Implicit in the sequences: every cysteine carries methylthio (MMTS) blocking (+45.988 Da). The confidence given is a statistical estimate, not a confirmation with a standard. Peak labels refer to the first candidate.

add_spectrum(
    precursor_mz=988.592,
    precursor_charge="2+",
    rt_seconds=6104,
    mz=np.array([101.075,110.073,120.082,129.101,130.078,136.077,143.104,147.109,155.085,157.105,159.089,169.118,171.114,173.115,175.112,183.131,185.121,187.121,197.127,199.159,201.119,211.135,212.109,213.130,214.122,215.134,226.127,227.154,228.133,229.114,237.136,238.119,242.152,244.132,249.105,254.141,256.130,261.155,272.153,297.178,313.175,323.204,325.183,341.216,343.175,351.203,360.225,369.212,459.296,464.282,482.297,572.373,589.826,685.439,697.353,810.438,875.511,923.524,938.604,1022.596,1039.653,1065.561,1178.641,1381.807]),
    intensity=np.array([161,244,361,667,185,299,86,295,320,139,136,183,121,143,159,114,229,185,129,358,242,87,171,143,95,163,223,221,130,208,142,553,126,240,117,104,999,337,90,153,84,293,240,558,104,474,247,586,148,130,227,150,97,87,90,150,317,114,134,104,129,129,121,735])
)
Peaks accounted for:
- 261.155: y2 +NK
- 360.225: y3 +V
- 459.296: y4 +V
- 572.373: y5 +L
- 938.604: y9
- 1039.653: y10 +T
- 1381.807: y14
- 875.511: y18++
- 482.297: b5
- 129.101: y1-H2O
- 244.132: y2-NH3
- 464.282: b5-H2O
- 238.119: int. PGT-H2O
- 256.130: int. PGT
- 369.212: int. IPGT
Peptide call: IIPGTLPSSATGPVILVVNK (highly likely, 90%)
Calculated monoisotopic mass: 1975.1718 Da | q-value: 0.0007 | Measured neutral mass: 1975.169 Da

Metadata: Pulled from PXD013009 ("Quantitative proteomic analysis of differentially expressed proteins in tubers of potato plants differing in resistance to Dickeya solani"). Sample: Solanum tuberosum. Recorded for this sample: material: tuber tissue. Enzyme used for proteolysis: trypsin. Tandem mass spectra were obtained on Q Exactive.